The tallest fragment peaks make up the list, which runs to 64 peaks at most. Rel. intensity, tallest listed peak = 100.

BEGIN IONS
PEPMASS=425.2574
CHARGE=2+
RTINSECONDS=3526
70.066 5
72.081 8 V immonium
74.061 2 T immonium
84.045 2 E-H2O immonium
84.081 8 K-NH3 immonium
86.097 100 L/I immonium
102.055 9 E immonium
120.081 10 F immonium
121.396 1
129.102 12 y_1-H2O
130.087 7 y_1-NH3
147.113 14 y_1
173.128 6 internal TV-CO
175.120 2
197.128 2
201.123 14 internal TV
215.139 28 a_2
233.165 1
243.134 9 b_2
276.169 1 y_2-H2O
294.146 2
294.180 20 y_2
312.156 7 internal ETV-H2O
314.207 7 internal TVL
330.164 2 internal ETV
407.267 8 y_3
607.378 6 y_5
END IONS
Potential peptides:
1) LETVLFK (98%)
Mods: none | Monoisotopic mass: 848.5008 Da | Intensity explained: 96% | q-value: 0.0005 | Residues whose order the peaks leave open: L1-E2, T3-V4

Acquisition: In terms of species, the sample is from Microbacterium sp. LEw-1055. Conditions of this sample: strain: Viu22. Protease for the digest: trypsin. These spectra were measured on Q Exactive HF.